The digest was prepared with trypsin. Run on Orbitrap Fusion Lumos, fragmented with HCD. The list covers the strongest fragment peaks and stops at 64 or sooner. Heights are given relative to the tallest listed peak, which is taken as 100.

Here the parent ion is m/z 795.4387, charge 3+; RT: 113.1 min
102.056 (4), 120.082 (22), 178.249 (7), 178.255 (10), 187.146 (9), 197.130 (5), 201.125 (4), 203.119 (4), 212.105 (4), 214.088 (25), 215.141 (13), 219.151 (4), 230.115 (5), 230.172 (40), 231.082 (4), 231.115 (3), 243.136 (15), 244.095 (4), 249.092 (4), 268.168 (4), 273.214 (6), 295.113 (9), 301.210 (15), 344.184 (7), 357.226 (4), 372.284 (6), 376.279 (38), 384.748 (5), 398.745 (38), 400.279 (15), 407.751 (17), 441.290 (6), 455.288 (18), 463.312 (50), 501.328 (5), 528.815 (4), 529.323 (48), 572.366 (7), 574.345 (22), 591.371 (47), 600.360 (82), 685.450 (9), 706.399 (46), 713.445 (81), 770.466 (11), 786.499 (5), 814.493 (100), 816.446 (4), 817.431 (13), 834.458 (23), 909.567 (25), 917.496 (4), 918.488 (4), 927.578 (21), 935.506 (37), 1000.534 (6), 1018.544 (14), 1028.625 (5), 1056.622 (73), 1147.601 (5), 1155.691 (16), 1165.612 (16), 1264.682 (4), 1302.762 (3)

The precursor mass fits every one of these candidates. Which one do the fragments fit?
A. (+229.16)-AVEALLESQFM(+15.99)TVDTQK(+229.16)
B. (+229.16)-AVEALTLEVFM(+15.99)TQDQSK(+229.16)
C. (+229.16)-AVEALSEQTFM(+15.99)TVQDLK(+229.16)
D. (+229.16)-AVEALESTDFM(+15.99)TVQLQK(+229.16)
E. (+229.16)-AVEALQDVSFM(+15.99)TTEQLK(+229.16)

Candidate B: (+229.16)-AVEALTLEVFM(+15.99)TQDQSK(+229.16). Matches (b and y ions) = 6 for A, 16 for B, 6 for C, 6 for D and 6 for E.

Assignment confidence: 99%
Fragment annotation: 102.06 -> immonium E; 120.08 -> immonium F; 187.15 -> internal-LT-CO; 197.13 -> internal-LT-H2O; 212.11 -> internal-TQ-H2O; 215.14 -> internal-LT; 230.12 -> internal-TQ; 230.17 -> tag ion; 231.08 -> internal-M(+15.99)T-H2O; 243.14 -> internal-LE; 244.10 -> internal-QD; 249.09 -> internal-M(+15.99)T; 273.21 -> a1; 295.11 -> internal-FM(+15.99); 301.21 -> b1; 344.18 -> internal-TLE; 372.28 -> a2; 376.28 -> y1; 400.28 -> b2; 463.31 -> y2; 501.33 -> a3; 529.32 -> b3; 572.37 -> a4; 574.35 -> y3-NH3; 591.37 -> y3; 600.36 -> b4; 685.45 -> a5; 706.40 -> y4; 713.45 -> b5; 786.50 -> a6; 814.49 -> b6; 816.45 -> y5-H2O; 817.43 -> y5-NH3; 834.46 -> y5; 909.57 -> b7-H2O; 917.50 -> y6-H2O; 918.49 -> y6-NH3; 927.58 -> b7; 935.51 -> y6; 1018.54 -> y7-CH4SO; 1028.63 -> a8; 1056.62 -> b8; 1155.69 -> b9; 1165.61 -> y8-CH4SO; 1264.68 -> y9-CH4SO; 1302.76 -> b10